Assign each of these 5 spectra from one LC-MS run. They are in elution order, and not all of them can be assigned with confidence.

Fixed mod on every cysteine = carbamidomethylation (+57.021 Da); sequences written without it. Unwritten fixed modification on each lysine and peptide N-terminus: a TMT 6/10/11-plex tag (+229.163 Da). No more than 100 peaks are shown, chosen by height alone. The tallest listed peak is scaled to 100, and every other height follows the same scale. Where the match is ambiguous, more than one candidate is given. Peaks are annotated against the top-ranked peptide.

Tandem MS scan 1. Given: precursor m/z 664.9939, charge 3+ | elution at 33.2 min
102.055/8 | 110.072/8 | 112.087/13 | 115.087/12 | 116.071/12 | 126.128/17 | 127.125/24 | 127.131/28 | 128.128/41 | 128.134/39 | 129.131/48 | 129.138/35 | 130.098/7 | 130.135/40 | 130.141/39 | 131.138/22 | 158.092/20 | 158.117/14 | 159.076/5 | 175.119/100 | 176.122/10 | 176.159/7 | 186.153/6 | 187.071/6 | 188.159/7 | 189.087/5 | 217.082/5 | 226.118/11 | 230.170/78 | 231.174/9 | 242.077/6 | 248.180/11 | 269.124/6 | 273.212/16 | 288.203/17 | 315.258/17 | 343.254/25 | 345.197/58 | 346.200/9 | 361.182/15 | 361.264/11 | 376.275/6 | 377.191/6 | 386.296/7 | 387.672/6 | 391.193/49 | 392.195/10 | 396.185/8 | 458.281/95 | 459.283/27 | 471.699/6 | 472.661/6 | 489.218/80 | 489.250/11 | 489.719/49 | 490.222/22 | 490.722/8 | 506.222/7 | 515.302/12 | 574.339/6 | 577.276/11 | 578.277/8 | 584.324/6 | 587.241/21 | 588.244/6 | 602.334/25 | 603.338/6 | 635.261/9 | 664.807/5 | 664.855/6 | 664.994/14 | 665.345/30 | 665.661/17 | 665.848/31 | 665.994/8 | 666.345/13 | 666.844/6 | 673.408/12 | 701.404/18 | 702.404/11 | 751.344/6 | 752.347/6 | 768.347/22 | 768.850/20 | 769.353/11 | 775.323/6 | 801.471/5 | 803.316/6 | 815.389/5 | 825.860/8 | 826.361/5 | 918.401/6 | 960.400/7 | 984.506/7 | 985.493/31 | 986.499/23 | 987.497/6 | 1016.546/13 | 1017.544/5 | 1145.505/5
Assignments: 175.119 is y1 | 391.193 is y3 | 506.222 is y4 | 635.261 is y5 | 396.185 is y6²⁺ | 489.218 is y8²⁺ | 768.347 is y14²⁺ | 825.860 is y15²⁺ | 343.254 is b1 | 458.281 is b2 | 515.302 is b3 | 602.334 is b4 | 701.404 is b5 | 1016.546 is b8 | 158.092 is y1-NH3 | 387.672 is y6-NH3²⁺ | 960.400 is y8-NH3 | 584.324 is b4-H2O | 315.258 is a1 | 574.339 is a4 | 673.408 is a5 | 664.994 is prec³⁺ | 159.076 is int GE-CO | 187.071 is int GE | 189.087 is int TD-CO | 217.082 is int TD | 102.055 is Imm-E | 112.087 is Imm-R-NH3 | 230.170 is tag ion | 126.128 is tag reporter | 127.125 is tag reporter | 127.131 is tag reporter | 128.128 is tag reporter | 128.134 is tag reporter | 129.131 is tag reporter | 129.138 is tag reporter | 130.135 is tag reporter | 130.141 is tag reporter | 131.138 is tag reporter | 176.122 is y1 isotope | 231.174 is tag ion isotope | 392.195 is y3 isotope | 459.283 is b2 isotope | 489.719 is y8²⁺ isotope | 490.222 is y8²⁺ 2nd isotope | 490.722 is y8²⁺ 3rd isotope | 603.338 is b4 isotope | 702.404 is b5 isotope | 768.850 is y14²⁺ isotope | 769.353 is y14²⁺ 2nd isotope | 826.361 is y15²⁺ isotope | 1017.544 is b8 isotope
Proposed peptide: LN[Deamidated]GSVVTDGEREDSER
Posterior probability: 0.99
Calculated mass: 1991.9599 Da; Bonds covered: 11 of 15; Order not shown by the fragments: V6-D8, G9-E10, S14-E15

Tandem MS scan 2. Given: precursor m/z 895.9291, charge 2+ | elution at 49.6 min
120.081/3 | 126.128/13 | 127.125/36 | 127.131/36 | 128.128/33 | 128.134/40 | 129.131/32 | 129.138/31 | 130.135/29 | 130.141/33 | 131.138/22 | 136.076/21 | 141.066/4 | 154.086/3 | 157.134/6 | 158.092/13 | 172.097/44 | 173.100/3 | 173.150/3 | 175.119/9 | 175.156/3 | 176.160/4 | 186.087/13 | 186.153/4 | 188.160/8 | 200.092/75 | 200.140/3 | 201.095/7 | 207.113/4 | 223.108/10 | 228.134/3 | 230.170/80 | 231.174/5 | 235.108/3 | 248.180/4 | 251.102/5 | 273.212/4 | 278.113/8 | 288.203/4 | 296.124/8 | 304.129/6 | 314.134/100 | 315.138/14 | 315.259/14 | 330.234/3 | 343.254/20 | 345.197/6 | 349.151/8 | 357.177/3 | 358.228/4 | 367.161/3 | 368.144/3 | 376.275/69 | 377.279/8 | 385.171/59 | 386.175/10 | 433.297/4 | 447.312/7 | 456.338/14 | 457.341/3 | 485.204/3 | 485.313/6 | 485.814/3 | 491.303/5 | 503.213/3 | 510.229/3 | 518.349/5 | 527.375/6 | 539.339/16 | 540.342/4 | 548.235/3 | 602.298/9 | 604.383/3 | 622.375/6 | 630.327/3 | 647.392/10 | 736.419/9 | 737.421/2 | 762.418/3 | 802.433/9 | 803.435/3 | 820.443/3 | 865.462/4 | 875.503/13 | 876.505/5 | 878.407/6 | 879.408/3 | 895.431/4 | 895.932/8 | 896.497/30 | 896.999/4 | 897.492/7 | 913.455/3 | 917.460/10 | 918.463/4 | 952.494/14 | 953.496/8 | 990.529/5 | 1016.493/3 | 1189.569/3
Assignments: 175.119 is y1 | 913.455 is y8 | 1189.569 is y10 | 358.228 is b1 | 602.298 is b3 | 878.407 is b5 | 158.092 is y1-NH3 | 510.229 is y5-NH3 | 330.234 is a1 | 895.932 is prec²⁺ | 120.081 is Imm-F | 230.170 is tag ion | 126.128 is tag reporter | 127.125 is tag reporter | 127.131 is tag reporter | 128.128 is tag reporter | 128.134 is tag reporter | 129.131 is tag reporter | 129.138 is tag reporter | 130.135 is tag reporter | 130.141 is tag reporter | 131.138 is tag reporter | 231.174 is tag ion isotope | 879.408 is b5 isotope
Proposed peptide: QEDFELLCPD[Dehydrated]GTR
Posterior probability: 0.40
Other contenders: none of these (prob. 0.60)

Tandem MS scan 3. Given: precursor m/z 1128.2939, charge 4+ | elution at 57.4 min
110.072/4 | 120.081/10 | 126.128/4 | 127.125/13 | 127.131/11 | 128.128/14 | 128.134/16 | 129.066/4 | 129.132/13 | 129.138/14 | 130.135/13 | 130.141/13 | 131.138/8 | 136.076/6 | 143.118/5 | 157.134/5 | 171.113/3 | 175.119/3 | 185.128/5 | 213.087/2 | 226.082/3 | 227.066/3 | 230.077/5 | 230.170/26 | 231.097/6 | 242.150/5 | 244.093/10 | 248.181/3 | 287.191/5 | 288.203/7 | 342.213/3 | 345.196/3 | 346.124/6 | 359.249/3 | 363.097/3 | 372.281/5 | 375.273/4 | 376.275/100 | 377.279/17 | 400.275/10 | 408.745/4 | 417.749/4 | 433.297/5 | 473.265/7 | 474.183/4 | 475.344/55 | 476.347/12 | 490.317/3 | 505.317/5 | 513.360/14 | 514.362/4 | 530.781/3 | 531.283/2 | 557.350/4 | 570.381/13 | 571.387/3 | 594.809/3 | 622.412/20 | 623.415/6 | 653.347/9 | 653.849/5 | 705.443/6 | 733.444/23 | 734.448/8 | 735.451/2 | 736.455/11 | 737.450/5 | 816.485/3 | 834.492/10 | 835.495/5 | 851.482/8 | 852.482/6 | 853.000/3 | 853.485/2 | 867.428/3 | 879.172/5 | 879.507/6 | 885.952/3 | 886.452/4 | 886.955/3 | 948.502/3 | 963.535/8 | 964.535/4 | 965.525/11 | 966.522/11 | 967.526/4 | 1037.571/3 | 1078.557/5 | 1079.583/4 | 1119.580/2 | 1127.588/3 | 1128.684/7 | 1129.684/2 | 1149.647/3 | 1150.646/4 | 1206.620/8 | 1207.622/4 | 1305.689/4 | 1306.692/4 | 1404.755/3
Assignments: 376.275 is y1 | 475.344 is y2 | 622.412 is y3 | 736.455 is y4 | 851.482 is y5 | 965.525 is y6 | 1149.647 is y8 | 287.191 is b1 | 400.275 is b2 | 513.360 is b3 | 570.381 is b4 | 733.444 is b5 | 834.492 is b6 | 963.535 is b7 | 1078.557 is b8 | 1206.620 is b9 | 1305.689 is b10 | 1404.755 is b11 | 359.249 is y1-NH3 | 948.502 is y6-NH3 | 816.485 is b6-H2O | 372.281 is a2 | 129.066 is int AG | 143.118 is int LG-CO | 157.134 is int IA-CO | 171.113 is int LG | 185.128 is int IA | 213.087 is int TE-H2O | 230.077 is int ND | 231.097 is int TE | 242.150 is int AGI | 244.093 is int DQ | 346.124 is int TED | 363.097 is int SCD | 474.183 is int TEDQ | 110.072 is Imm-H | 120.081 is Imm-F | 136.076 is Imm-Y | 230.170 is tag ion | 126.128 is tag reporter | 127.125 is tag reporter | 127.131 is tag reporter | 128.128 is tag reporter | 128.134 is tag reporter | 129.132 is tag reporter | 129.138 is tag reporter | 130.135 is tag reporter | 130.141 is tag reporter | 131.138 is tag reporter | 377.279 is y1 isotope | 476.347 is y2 isotope | 514.362 is b3 isotope | 571.387 is b4 isotope | 623.415 is y3 isotope | 734.448 is b5 isotope | 735.451 is b5 2nd isotope | 835.495 is b6 isotope | 852.482 is y5 isotope | 853.485 is y5 2nd isotope | 964.535 is b7 isotope | 966.522 is y6 isotope | 967.526 is y6 2nd isotope | 1150.646 is y8 isotope | 1207.622 is b9 isotope | 1306.692 is b10 isotope
Proposed peptide: GILGYTEDQVVSCDFNSN[Deamidated]SHSSTFDAGAGIALNDNFVK as its M+1 isotope
Posterior probability: 0.40
Other contenders: GILGYTEDQVVSCDFN[Deamidated]SNSHSSTFDAGAGIALNDNFVK as its M+1 isotope (prob. 0.40); none of these (prob. 0.20)

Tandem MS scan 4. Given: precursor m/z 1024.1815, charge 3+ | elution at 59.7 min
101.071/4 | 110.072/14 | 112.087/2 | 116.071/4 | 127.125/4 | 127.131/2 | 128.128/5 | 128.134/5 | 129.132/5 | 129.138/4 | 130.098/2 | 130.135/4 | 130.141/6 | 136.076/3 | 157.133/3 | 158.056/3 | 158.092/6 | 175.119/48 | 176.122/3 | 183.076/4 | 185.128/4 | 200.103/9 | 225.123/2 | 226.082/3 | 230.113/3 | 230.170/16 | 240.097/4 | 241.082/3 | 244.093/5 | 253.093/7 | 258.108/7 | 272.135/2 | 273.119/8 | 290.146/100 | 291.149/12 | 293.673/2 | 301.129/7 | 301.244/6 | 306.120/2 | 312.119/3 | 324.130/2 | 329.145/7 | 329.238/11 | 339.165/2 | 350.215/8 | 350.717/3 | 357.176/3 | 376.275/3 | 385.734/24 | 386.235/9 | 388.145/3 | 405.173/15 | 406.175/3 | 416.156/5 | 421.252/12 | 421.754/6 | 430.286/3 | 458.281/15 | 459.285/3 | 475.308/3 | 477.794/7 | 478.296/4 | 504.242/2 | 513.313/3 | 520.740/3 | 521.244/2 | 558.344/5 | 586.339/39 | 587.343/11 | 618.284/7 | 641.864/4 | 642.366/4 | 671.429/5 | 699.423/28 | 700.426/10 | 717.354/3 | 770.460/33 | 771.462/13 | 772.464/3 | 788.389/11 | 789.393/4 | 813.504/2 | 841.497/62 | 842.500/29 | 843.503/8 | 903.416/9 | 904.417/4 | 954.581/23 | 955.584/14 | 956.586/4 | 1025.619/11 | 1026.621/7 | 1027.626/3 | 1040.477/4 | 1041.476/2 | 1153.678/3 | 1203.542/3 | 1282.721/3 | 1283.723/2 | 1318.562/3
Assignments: 175.119 is y1 | 290.146 is y2 | 405.173 is y3 | 504.242 is y4 | 618.284 is y5 | 717.354 is y6 | 788.389 is y7 | 903.416 is y8 | 1040.477 is y9 | 520.740 is y9²⁺ | 1203.542 is y10 | 1318.562 is y11 | 329.238 is b1 | 458.281 is b2 | 586.339 is b3 | 699.423 is b4 | 770.460 is b5 | 841.497 is b6 | 954.581 is b7 | 1153.678 is b9 | 1282.721 is b10 | 158.092 is y1-NH3 | 272.135 is y2-H2O | 273.119 is y2-NH3 | 388.145 is y3-NH3 | 301.129 is y5-NH3²⁺ | 301.244 is a1 | 430.286 is a2 | 558.344 is a3 | 671.429 is a4 | 813.504 is a6 | 157.133 is int IA-CO | 185.128 is int IA | 200.103 is int AQ | 226.082 is int NE-H2O | 230.113 is int EQ-CO | 240.097 is int EQ-H2O | 244.093 is int NE | 253.093 is int HD | 258.108 is int EQ | 324.130 is int HDA | 329.145 is int AQE | 339.165 is int ELN-H2O | 357.176 is int ELN | 416.156 is int DYH | 101.071 is Imm-Q | 110.072 is Imm-H | 112.087 is Imm-R-NH3 | 136.076 is Imm-Y | 230.170 is tag ion | 127.125 is tag reporter | 127.131 is tag reporter | 128.128 is tag reporter | 128.134 is tag reporter | 129.132 is tag reporter | 129.138 is tag reporter | 130.135 is tag reporter | 130.141 is tag reporter | 176.122 is y1 isotope | 291.149 is y2 isotope | 406.175 is y3 isotope | 459.285 is b2 isotope | 521.244 is y9²⁺ isotope | 587.343 is b3 isotope | 700.426 is b4 isotope | 771.462 is b5 isotope | 772.464 is b5 2nd isotope | 789.393 is y7 isotope | 842.500 is b6 isotope | 843.503 is b6 2nd isotope | 904.417 is y8 isotope | 955.584 is b7 isotope | 956.586 is b7 2nd isotope | 1041.476 is y9 isotope | 1283.723 is b10 isotope
Proposed peptide: VEQIAAIAQELNELDYHDAVNVN[Deamidated]DR as its M+1 isotope
Posterior probability: 0.90
Calculated mass: 3068.5254 Da; Bonds covered: 20 of 24; Order not shown by the fragments: A8-Q9, L11-L14

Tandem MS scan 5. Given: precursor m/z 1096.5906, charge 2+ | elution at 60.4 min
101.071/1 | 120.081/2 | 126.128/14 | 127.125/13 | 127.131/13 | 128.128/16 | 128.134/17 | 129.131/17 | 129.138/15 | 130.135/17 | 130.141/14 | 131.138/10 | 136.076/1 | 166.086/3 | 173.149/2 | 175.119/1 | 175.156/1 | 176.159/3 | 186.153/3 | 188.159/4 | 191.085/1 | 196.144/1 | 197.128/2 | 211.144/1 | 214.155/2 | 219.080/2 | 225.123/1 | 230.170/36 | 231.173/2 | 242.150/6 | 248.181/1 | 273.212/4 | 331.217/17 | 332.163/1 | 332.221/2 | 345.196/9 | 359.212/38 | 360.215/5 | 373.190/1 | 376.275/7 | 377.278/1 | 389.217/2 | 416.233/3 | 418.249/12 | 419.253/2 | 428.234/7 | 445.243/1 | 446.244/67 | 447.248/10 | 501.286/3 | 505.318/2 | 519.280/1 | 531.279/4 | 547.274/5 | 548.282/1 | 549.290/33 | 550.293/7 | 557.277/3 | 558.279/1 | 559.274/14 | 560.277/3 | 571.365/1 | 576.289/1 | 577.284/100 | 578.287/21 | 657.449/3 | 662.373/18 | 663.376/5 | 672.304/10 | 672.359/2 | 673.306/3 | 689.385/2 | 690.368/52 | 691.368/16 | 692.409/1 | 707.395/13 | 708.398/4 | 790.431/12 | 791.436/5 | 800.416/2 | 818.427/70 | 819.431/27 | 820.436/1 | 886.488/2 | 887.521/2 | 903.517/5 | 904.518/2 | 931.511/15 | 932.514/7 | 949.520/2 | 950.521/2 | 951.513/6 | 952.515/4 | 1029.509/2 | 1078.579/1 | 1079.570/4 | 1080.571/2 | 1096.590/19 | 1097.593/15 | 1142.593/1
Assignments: 376.275 is y1 | 505.318 is y2 | 951.513 is y5 | 345.196 is b1 | 557.277 is b3 | 672.304 is b4 | 1029.509 is b7 | 1142.593 is b8 | 1096.590 is prec²⁺ | 120.081 is Imm-F | 136.076 is Imm-Y | 230.170 is tag ion | 126.128 is tag reporter | 127.125 is tag reporter | 127.131 is tag reporter | 128.128 is tag reporter | 128.134 is tag reporter | 129.131 is tag reporter | 129.138 is tag reporter | 130.135 is tag reporter | 130.141 is tag reporter | 131.138 is tag reporter | 231.173 is tag ion isotope | 377.278 is y1 isotope | 558.279 is b3 isotope | 673.306 is b4 isotope | 952.515 is y5 isotope
Proposed peptide: DPDDFPLLVPYWEK
Posterior probability: 0.55
Other contenders: none of these (prob. 0.45)

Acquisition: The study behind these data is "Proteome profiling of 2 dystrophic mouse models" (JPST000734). Material from Mus musculus was analysed. The sample: strain: C57BL/6 background; material: tibialis anterior muscle; health: mixed: healthy and Duchenne muscular dystrophy models; time: 16 weeks of age; multiplexed genotypes: wild type, mdx, mdx52 (3 mice each); fraction: IEF fraction 07. The sample was digested using trypsin. These are HCD spectra acquired on Q Exactive.